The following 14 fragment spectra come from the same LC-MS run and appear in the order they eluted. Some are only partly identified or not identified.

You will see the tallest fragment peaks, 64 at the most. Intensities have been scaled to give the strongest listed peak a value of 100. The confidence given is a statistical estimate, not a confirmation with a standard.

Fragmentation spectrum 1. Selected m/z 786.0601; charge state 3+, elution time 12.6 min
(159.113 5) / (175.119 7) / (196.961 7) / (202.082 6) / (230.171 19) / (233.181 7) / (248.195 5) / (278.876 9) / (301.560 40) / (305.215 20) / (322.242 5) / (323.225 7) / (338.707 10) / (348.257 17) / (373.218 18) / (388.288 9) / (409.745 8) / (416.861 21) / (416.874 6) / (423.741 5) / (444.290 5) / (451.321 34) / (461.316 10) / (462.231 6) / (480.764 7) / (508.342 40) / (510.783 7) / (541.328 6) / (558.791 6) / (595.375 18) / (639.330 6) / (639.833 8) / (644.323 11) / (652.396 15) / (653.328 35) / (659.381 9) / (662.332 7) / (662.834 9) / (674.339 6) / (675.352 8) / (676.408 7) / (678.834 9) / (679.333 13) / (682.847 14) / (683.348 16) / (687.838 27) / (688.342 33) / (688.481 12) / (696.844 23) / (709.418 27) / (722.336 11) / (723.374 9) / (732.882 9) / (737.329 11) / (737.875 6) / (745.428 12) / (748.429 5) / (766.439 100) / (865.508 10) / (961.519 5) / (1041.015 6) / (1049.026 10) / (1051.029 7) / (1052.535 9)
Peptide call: (tmtpro)-RTNS(ph)TGGSSGNSVGGGSGK(tmtpro) as its M+1 isotope
Assignment confidence: 95%
Alternatives: none
Calculated mass: 2354.1473 Da | Intensity explained: 47% | Source protein: ELKS/Rab6-interacting/CAST family member 1 (Erc1, Q99MI1)
Peak identities: 202.082 [internal NS], 305.215 [intact tag], 338.707 [b3^2+], 373.218 [b4-H3PO4^2+], 423.741 [b5-H3PO4^2+], 451.321 [y1], 461.316 [b1], 480.764 [b7-H3PO4^2+], 508.342 [y2], 595.375 [y3], 652.396 [y4], 653.328 [b11-H3PO4^2+], 659.381 [b3-NH3], 676.408 [b3], 696.844 [b12-H3PO4^2+], 709.418 [y5], 745.428 [b4-H3PO4], 748.429 [y6-H2O], 766.439 [y6], 865.508 [y7]

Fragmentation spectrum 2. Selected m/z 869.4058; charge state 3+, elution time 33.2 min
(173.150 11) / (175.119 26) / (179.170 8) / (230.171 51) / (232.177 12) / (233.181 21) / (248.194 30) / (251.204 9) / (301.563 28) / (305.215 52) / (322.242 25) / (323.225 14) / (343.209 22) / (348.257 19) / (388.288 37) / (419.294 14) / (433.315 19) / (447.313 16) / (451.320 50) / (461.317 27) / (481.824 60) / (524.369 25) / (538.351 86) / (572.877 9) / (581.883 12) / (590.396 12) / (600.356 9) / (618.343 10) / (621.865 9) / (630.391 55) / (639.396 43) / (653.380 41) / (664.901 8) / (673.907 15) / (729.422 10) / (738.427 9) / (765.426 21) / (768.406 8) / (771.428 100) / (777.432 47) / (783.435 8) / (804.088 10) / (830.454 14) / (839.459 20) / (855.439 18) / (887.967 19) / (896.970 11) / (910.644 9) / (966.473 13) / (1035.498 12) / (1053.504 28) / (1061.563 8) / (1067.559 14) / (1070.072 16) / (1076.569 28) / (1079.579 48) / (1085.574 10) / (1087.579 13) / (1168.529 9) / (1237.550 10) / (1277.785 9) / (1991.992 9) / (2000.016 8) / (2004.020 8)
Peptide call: (tmtpro)-RK(tmtpro)S(ph)LS(ph)DS(ph)ESDDSK(tmtpro)
Assignment confidence: 75%
Alternatives: (tmtpro)-RK(tmtpro)S(ph)LSDS(ph)ES(ph)DDSK(tmtpro) (15%)
The doubt is over which residue is modified.
Source protein: Chromobox protein homolog 3 (Cbx3, P23198)
Peak identities under the best match: 305.215 [intact tag], 447.313 [b2^2+], 451.320 [y1], 461.317 [b1], 481.824 [b3-H3PO4^2+], 538.351 [y2], 621.865 [b5-H3PO4^2+], 653.380 [y3], 768.406 [y4], 855.439 [y5], 966.473 [y6-H2O], 1053.504 [y7-H3PO4], 1168.529 [y8-H3PO4]

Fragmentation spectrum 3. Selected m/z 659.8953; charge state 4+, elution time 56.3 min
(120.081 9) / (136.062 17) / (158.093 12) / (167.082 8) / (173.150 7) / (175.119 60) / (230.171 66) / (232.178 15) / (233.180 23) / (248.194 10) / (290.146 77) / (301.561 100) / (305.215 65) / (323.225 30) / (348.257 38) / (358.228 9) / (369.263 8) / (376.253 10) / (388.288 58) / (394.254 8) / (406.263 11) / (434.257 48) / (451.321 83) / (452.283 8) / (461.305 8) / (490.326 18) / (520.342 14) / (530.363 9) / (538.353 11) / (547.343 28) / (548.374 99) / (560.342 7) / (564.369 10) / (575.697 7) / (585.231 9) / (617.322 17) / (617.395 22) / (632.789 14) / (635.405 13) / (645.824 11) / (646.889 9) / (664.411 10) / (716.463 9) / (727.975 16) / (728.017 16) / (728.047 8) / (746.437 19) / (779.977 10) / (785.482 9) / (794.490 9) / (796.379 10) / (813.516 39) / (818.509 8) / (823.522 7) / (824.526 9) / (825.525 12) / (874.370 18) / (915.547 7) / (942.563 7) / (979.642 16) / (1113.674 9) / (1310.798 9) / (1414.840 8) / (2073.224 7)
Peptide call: (tmtpro)-EIK(tmtpro)PSEK(tmtpro)PVS(ph)PK(tmtpro) as its M+1 isotope
Assignment confidence: 85%
Alternatives: none
Calculated mass: 2634.5504 Da | Intensity explained: 37% | Source protein: Rho guanine nucleotide exchange factor 7 (Arhgef7, Q9ES28)
Peak identities: 305.215 [intact tag], 406.263 [a1], 434.257 [b1], 451.321 [y1], 490.326 [b3^2+], 530.363 [y2-H2O], 547.343 [b2], 548.374 [y2], 575.697 [b7^3+], 617.395 [y3-H3PO4], 646.889 [b6^2+], 716.463 [y4-H3PO4], 746.437 [internal K(tmtpro)PSE], 779.977 [y9-H3PO4^2+], 813.516 [y5-H3PO4], 942.563 [internal PSEK(tmtpro)PV], 979.642 [b3]

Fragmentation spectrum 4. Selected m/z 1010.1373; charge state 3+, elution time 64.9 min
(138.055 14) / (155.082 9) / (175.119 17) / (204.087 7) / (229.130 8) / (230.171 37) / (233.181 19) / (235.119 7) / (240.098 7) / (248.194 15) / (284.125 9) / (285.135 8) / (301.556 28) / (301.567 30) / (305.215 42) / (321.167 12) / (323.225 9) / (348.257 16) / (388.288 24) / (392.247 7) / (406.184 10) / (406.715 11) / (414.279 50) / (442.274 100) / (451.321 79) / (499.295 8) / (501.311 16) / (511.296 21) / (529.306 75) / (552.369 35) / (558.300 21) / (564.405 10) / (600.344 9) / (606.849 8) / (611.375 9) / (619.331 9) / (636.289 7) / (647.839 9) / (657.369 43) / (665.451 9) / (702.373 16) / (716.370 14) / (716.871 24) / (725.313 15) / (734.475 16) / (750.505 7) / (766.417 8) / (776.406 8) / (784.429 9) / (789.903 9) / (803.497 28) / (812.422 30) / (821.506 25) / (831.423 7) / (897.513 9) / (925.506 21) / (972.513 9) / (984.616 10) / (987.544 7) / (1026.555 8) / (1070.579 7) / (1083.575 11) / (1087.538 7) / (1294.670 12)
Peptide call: (tmtpro)-HSPGEITGPGGHFM(ox)TS(ph)DSS(ph)LTK(tmtpro) as its M+1 isotope
Assignment confidence: 50%
Alternatives: (tmtpro)-HSPGEITGPGGHFM(ox)T(ph)SDSS(ph)LTK(tmtpro) as its M+1 isotope (40%)
The doubt is over which residue is modified.
Source protein: Microtubule-associated protein 1A (Map1a, Q9QYR6)
Peak identities under the best match: 155.082 [internal PG], 284.125 [internal PGE], 285.135 [internal HF], 305.215 [intact tag], 406.715 [b5^2+], 414.279 [a1], 442.274 [b1], 451.321 [y1], 501.311 [a2], 511.296 [b2-H2O], 529.306 [b2], 552.369 [y2], 619.331 [b10^2+], 647.839 [b11^2+], 665.451 [y3], 716.370 [b12^2+], 716.871 [b12^2+ 13C], 734.475 [y4-H3PO4], 784.429 [a5], 789.903 [b13^2+], 812.422 [b5], 821.506 [y5-H3PO4], 897.513 [a6], 925.506 [b6], 1026.555 [b7], 1083.575 [b8], 1294.670 [b11]

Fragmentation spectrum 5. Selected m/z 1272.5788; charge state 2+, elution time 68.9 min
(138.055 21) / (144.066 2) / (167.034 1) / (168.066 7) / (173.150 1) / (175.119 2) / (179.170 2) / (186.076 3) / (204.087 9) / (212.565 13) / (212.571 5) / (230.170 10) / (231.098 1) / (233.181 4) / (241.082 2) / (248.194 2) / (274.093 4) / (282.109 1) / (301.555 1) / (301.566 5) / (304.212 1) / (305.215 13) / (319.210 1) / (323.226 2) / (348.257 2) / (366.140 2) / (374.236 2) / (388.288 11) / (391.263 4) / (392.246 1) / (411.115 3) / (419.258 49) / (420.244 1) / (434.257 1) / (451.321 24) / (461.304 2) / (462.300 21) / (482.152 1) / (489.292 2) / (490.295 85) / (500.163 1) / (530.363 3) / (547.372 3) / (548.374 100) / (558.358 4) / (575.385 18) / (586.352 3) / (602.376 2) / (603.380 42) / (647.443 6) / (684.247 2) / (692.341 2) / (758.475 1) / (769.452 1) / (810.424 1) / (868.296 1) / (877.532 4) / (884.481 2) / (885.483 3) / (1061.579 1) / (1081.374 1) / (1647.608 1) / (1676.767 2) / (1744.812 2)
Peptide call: (tmtpro)-NAIPS(ph)DSEADS(ph)DTEVPK(tmtpro) as its M+1 isotope
Assignment confidence: 65%
Alternatives: (tmtpro)-NAIPSDS(ph)EADS(ph)DTEVPK(tmtpro) as its M+1 isotope (20%); (tmtpro)-NAIPS(ph)DS(ph)EADSDTEVPK(tmtpro) as its M+1 isotope (5%)
The doubt is over which residue is modified.
Source protein: RNA polymerase-associated protein LEO1 (Leo1, Q5XJE5)
Peak identities under the best match: 231.098 [internal TE], 305.215 [intact tag], 391.263 [a1], 419.258 [b1], 451.321 [y1], 462.300 [a2], 490.295 [b2], 530.363 [y2-H2O], 548.374 [y2], 575.385 [a3], 586.352 [b3-NH3], 603.380 [b3], 647.443 [y3], 758.475 [y4-H2O], 769.452 [b5-H3PO4], 877.532 [y5], 884.481 [b6-H3PO4], 885.483 [b6-H3PO4 13C], 1061.579 [y7-H3PO4]

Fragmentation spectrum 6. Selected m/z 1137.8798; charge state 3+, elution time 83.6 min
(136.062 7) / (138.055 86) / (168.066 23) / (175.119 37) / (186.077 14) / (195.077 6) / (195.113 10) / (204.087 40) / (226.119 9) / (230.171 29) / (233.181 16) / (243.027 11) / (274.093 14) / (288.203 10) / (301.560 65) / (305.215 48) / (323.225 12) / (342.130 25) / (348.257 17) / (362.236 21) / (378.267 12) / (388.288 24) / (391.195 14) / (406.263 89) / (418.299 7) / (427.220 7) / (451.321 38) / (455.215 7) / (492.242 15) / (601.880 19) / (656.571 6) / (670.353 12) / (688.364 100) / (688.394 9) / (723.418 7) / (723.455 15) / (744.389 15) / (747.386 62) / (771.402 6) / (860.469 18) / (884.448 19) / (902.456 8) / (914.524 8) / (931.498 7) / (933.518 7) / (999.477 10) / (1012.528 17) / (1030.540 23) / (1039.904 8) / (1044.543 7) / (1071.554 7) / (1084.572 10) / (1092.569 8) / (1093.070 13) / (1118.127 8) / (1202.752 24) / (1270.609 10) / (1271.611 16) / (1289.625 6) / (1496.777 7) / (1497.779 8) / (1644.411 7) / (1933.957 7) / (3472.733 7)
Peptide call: [+304.2071]-TPEDIST[+79.9663]PPEGTK[+304.2071]PC[+58.0055]LQT[+79.9663]PVTSER as its M+2 isotope
Assignment confidence: 65%
Alternatives: [+304.2071]-TPEDIS[+79.9663]TPPEGTK[+304.2071]PC[+58.0055]LQT[+79.9663]PVTSER as its M+2 isotope (20%)
The doubt is over which residue is modified.
Source protein: Ankyrin-2 (Ank2, Q8C8R3)
Peak identities under the best match: 175.119 [y1], 305.215 [intact tag], 342.130 [internal PED], 378.267 [a1], 391.195 [y3], 406.263 [b1], 455.215 [internal PEDI], 492.242 [y4], 670.353 [y6-H2O], 688.364 [y6], 747.386 [b4], 771.402 [y7-H3PO4], 860.469 [b5], 914.524 [internal PPEGTK[+304.2071]], 1030.540 [b7-H3PO4], 1092.569 [y17-H3PO4^2+], 1093.070 [y17-H3PO4^2+ 13C], 1270.609 [y11-H3PO4], 1271.611 [y11-H3PO4 13C]

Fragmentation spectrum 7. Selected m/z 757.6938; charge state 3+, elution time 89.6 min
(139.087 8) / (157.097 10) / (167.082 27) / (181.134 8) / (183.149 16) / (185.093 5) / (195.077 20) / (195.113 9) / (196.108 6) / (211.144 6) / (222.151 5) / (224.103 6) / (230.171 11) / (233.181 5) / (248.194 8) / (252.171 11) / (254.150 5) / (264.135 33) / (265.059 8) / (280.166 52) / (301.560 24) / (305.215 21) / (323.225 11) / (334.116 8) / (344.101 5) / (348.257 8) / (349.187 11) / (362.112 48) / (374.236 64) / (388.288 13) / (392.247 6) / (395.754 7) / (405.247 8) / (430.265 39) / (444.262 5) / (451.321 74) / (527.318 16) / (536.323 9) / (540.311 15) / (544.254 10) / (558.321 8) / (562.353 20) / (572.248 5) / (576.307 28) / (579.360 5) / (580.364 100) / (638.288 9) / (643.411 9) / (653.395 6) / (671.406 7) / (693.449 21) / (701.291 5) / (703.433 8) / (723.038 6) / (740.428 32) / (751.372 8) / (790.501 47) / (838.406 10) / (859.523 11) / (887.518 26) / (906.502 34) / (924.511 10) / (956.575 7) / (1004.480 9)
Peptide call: (tmtpro)-S(ph)PSLS(ph)PSPPS(ph)PIEK(tmtpro)
Assignment confidence: 80%
Alternatives: (tmtpro)-SPS(ph)LS(ph)PSPPS(ph)PIEK(tmtpro) (10%); (tmtpro)-S(ph)PSLSPS(ph)PPS(ph)PIEK(tmtpro) (5%)
The doubt is over which residue is modified.
Source protein: Microtubule-associated protein 1B (Map1b, P14873)
Peak identities under the best match: 305.215 [intact tag], 344.101 [internal PPS(ph)-H2O], 362.112 [internal PPS(ph)], 395.754 [y4^2+], 430.265 [y5-H3PO4^2+], 451.321 [y1], 527.318 [y7-H3PO4^2+], 558.321 [b3-H3PO4], 562.353 [y2-H2O], 572.248 [internal PPS(ph)PI], 576.307 [y7^2+], 580.364 [y2], 638.288 [b3-H2O], 671.406 [b4-H3PO4], 693.449 [y3], 701.291 [internal PPS(ph)PIE], 751.372 [b4-H2O], 790.501 [y4], 838.406 [b5-H3PO4], 859.523 [y5-H3PO4], 956.575 [y6-H3PO4]

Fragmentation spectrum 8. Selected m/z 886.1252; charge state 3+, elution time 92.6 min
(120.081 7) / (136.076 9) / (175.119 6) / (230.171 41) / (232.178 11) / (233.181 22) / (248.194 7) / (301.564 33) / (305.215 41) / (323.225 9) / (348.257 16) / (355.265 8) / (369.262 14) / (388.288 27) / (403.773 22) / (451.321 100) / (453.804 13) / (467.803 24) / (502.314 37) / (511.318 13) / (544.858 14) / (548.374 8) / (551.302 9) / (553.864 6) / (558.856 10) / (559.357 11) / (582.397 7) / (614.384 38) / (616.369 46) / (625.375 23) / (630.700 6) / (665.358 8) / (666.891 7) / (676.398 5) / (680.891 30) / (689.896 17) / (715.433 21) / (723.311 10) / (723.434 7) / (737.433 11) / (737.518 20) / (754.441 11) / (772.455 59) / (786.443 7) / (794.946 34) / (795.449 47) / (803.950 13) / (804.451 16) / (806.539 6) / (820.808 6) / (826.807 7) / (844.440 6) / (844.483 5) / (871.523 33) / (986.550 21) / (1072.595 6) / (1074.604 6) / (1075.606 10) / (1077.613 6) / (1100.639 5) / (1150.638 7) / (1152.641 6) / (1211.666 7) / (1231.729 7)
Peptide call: (tmtpro)-K(tmtpro)S(ph)QS(ph)IDEIDVGTYK(tmtpro) as its M+1 isotope
Assignment confidence: 99%
Alternatives: none
Calculated mass: 2654.3427 Da | Intensity explained: 39% | Source protein: Leucine-rich repeat-containing protein 7 (Lrrc7, Q80TE7)
Peak identities: 136.076 [Y immonium], 305.215 [intact tag], 369.262 [b1^2+], 403.773 [b2-H3PO4^2+], 451.321 [y1], 467.803 [b3-H3PO4^2+], 551.302 [b4-H3PO4^2+], 614.384 [y2], 665.358 [b6-H3PO4^2+], 715.433 [y3], 737.518 [b1], 754.441 [y4-H2O], 772.455 [y4], 806.539 [b2-H3PO4], 871.523 [y5], 986.550 [y6]

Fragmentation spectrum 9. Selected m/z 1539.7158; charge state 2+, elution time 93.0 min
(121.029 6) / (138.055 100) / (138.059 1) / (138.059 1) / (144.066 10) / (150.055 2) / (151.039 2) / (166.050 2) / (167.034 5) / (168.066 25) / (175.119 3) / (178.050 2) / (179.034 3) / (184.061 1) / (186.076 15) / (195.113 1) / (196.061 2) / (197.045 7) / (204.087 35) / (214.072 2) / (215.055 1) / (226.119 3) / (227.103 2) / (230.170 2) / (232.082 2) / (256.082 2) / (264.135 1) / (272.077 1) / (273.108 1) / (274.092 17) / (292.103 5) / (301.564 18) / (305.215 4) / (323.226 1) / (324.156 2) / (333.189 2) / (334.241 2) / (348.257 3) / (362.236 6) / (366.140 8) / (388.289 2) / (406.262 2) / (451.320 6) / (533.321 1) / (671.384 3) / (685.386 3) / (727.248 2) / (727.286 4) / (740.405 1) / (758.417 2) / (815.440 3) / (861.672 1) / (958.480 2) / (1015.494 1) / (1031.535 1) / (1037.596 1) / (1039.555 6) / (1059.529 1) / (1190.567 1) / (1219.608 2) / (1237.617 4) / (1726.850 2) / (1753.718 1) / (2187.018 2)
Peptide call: (tmtpro)-GPPEGSETMPYIDES(ph)PTM(ox)SPQLSAR as its M+1 isotope
Assignment confidence: 65%
Alternatives: (tmtpro)-GPPEGSETMPYIDESPTM(ox)S(ph)PQLSAR as its M+1 isotope (10%); (tmtpro)-GPPEGSETMPYIDESPT(ph)M(ox)SPQLSAR as its M+1 isotope (10%)
The doubt is over which residue is modified.
Source protein: Active breakpoint cluster region-related protein (Abr, Q5SSL4)
Peak identities under the best match: 175.119 [y1], 305.215 [intact tag], 333.189 [y3], 334.241 [a1], 362.236 [b1], 671.384 [y6], 685.386 [b4], 740.405 [y7-H2O], 758.417 [y7], 958.480 [b7], 1031.535 [a8], 1039.555 [y10-CH4SO], 1059.529 [b8], 1190.567 [b9]

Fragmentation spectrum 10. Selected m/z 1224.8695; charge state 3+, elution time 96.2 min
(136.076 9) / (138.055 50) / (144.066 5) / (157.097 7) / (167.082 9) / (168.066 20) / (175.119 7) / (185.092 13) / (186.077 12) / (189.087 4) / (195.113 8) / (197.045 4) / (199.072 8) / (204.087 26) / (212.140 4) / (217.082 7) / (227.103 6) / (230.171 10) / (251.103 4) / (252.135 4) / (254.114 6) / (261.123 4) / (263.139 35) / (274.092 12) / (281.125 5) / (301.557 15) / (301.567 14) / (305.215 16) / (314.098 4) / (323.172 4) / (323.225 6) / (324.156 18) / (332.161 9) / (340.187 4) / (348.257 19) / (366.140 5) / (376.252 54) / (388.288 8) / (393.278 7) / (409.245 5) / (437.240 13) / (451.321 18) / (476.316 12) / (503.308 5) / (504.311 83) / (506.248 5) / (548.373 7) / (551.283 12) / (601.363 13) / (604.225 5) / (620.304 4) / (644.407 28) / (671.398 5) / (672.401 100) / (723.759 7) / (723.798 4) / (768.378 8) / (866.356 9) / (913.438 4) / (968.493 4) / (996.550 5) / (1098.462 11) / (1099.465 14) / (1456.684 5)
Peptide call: (tmtpro)-AQPAPPELNSESEDYSPSSSETVRS(ph)PNS(ph)PF as its M+2 isotope
Assignment confidence: 40%
Alternatives: none
Peak identities: 136.076 [Y immonium], 157.097 [internal SP-CO], 167.082 [internal SP-H2O], 185.092 [internal SP], 189.087 [internal SE-CO], 195.113 [internal PP], 199.072 [internal SE-H2O], 217.082 [internal SE], 227.103 [internal PE], 251.103 [internal YS], 263.139 [y2], 305.215 [intact tag], 324.156 [internal PPE], 332.161 [y3-H3PO4], 340.187 [internal PEL], 348.257 [a1], 376.252 [b1], 437.240 [internal PPEL], 476.316 [a2], 504.311 [b2], 551.283 [internal PPELN], 601.363 [b3], 644.407 [a4], 672.401 [b4], 866.356 [y7-H3PO4]

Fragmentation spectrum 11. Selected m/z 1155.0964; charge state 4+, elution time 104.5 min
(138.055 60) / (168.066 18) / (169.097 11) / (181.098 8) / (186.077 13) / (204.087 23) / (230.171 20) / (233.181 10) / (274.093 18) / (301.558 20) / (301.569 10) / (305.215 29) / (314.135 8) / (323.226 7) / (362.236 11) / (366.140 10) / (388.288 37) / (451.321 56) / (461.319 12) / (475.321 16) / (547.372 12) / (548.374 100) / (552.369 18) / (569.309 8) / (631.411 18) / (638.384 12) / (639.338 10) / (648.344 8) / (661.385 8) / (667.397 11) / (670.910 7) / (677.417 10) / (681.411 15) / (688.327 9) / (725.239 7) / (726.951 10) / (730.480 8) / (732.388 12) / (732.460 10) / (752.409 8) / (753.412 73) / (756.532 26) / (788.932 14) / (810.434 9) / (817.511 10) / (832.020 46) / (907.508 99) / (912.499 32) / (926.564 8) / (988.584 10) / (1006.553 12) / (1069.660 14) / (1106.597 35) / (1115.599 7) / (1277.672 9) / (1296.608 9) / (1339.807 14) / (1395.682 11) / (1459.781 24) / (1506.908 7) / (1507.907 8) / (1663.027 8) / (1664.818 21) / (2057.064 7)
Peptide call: (tmtpro)-RHSGTS(ph)PQASPALLTEEGS(ph)PTAPTDPILK(tmtpro)PEETK(tmtpro) as its M+2 isotope
Assignment confidence: 45%
Alternatives: (tmtpro)-RHS(ph)GTSPQASPALLTEEGS(ph)PTAPTDPILK(tmtpro)PEETK(tmtpro) as its M+2 isotope (15%); (tmtpro)-RHSGTS(ph)PQASPALLT(ph)EEGSPTAPTDPILK(tmtpro)PEETK(tmtpro) as its M+2 isotope (10%); (tmtpro)-RHSGTS(ph)PQASPALLTEEGSPT(ph)APTDPILK(tmtpro)PEETK(tmtpro) as its M+2 isotope (5%)
The doubt is over which residue is modified.
Peak identities under the best match: 305.215 [intact tag], 314.135 [internal PTD], 451.321 [y1], 461.319 [b1], 552.369 [y2], 569.309 [b8-H3PO4^2+], 648.344 [b10-H3PO4^2+], 667.397 [b3-H2O], 681.411 [y3], 688.327 [b10-H2O^2+], 726.951 [y7^2+], 732.388 [b12-H3PO4^2+], 756.532 [internal PILK(tmtpro)], 788.932 [b13-H3PO4^2+], 832.020 [y9^2+], 907.508 [y5], 912.499 [b6-H3PO4], 988.584 [y12^2+], 1339.807 [y6], 1663.027 [y9]

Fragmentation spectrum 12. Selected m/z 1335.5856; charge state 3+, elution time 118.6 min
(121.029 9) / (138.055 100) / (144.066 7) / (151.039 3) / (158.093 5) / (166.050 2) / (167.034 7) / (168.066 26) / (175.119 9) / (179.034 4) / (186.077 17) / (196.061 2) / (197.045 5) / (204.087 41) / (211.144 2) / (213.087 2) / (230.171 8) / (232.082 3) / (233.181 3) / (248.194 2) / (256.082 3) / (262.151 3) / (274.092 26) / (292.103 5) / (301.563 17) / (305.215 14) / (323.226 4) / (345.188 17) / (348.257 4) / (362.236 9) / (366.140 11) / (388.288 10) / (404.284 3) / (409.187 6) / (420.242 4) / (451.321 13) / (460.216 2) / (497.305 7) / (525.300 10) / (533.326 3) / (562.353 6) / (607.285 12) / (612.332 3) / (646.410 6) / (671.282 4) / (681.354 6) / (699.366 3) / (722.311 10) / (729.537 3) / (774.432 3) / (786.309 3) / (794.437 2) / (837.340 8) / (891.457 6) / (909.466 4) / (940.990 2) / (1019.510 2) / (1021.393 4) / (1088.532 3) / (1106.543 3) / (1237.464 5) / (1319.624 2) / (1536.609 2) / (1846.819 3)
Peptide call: (tmtpro)-GYSS(ph)LDQSPDEK(tmtpro)PLVALDTDS(ph)DDDFDM(ox)SR as its M+2 isotope
Assignment confidence: 20%
Alternatives: (tmtpro)-GYSSLDQS(ph)PDEK(tmtpro)PLVALDTDS(ph)DDDFDM(ox)SR as its M+2 isotope (15%); (tmtpro)-GYSS(ph)LDQSPDEK(tmtpro)PLVALDT(ph)DSDDDFDM(ox)SR as its M+2 isotope (15%); (tmtpro)-GYSS(ph)LDQS(ph)PDEK(tmtpro)PLVALDTDSDDDFDM(ox)SR as its M+2 isotope (15%)
The doubt is over which residue is modified.
Peak identities under the best match: 158.093 [y1-NH3], 175.119 [y1], 262.151 [y2], 305.215 [intact tag], 345.188 [y3-CH4SO], 362.236 [b1], 409.187 [y3], 460.216 [y4-CH4SO], 497.305 [a2], 525.300 [b2], 607.285 [y5-CH4SO], 612.332 [b3], 671.282 [y5], 681.354 [b4-H3PO4], 722.311 [y6-CH4SO], 786.309 [y6], 794.437 [b5-H3PO4], 837.340 [y7-CH4SO], 909.466 [b6-H3PO4]

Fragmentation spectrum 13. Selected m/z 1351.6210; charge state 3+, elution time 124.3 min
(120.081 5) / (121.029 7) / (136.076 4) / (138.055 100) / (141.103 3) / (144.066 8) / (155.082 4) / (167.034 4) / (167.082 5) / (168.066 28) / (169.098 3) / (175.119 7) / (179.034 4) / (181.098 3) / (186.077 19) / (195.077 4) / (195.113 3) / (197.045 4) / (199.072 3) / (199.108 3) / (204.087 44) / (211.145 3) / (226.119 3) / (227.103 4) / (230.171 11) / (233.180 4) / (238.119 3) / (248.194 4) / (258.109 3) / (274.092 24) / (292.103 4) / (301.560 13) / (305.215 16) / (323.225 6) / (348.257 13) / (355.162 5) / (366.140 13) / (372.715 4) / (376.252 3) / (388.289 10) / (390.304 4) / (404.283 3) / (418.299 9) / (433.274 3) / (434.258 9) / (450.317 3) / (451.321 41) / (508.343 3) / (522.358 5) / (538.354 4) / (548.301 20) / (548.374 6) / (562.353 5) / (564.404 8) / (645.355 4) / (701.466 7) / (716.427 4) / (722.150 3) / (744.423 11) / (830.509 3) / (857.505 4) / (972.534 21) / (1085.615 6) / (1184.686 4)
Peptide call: (tmtpro)-ENPVLDIVS(ph)NPEQS(ph)AVEQGDSNSSFN(deam)EHLK(tmtpro)
Assignment confidence: 10%
Alternatives: (tmtpro)-ENPVLDIVS(ph)N(deam)PEQS(ph)AVEQGDSNSSFNEHLK(tmtpro) (10%); (tmtpro)-ENPVLDIVS(ph)NPEQS(ph)AVEQGDSN(deam)SSFNEHLK(tmtpro) (10%); (tmtpro)-ENPVLDIVS(ph)NPEQSAVEQGDS(ph)NSSFNEHLK(tmtpro) as its M+1 isotope (5%)
Peak identities under the best match: 120.081 [F immonium], 305.215 [intact tag], 355.162 [internal PEQ], 434.258 [b1], 451.321 [y1], 548.301 [b2], 564.404 [y2], 645.355 [b3], 701.466 [y3], 716.427 [a4], 744.423 [b4], 830.509 [y4], 857.505 [b5], 972.534 [b6], 1085.615 [b7], 1184.686 [b8]

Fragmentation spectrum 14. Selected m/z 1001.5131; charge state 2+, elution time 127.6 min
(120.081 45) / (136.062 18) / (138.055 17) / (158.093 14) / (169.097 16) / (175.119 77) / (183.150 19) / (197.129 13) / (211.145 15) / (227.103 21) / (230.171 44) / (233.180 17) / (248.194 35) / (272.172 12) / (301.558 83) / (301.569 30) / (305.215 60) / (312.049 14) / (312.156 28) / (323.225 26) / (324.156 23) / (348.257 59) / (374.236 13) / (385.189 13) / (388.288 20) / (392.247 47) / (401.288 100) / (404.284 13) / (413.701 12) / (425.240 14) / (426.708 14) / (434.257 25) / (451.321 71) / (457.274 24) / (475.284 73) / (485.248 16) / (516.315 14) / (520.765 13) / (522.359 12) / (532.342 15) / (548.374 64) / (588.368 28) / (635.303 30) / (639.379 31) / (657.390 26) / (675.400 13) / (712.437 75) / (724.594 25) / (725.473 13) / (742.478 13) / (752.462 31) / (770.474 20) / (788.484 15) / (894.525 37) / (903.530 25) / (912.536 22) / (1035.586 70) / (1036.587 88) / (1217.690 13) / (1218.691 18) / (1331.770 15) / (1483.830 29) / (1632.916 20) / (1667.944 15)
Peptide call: (tmtpro)-ST(ph)LS(ph)LPPEPVDIIR as its M+1 isotope
Assignment confidence: 75%
Alternatives: (tmtpro)-S(ph)TLS(ph)LPPEPVDIIR as its M+1 isotope (25%)
The doubt is over which residue is modified.
Source protein: Potassium voltage-gated channel subfamily B member 2 (Kcnb2, A6H8H5)
Peak identities under the best match: 158.093 [y1-NH3], 175.119 [y1], 305.215 [intact tag], 312.156 [internal PVD], 324.156 [internal PPE], 392.247 [b1], 401.288 [y3], 425.240 [internal PVDI], 475.284 [b2-H3PO4], 516.315 [y4], 588.368 [b3-H3PO4], 635.303 [internal PPEPVD], 712.437 [y6], 1035.586 [y9], 1036.587 [y9 13C], 1217.690 [y11-H3PO4], 1218.691 [y11-H3PO4 13C]

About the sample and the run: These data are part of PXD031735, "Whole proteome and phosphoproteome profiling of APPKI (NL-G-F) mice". Taxon: Mus musculus. Brain proteome and phosphoproteome of APP knock-in (NL-G-F) mice were profiled with TMT labelling and compared with wild type controls to understand molecular changes in amyloid pathology. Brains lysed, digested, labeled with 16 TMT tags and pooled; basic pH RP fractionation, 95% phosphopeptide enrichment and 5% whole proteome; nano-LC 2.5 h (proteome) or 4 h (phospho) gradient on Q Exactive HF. enzyme=trypsin. Run on Q Exactive HF, fragmented with HCD.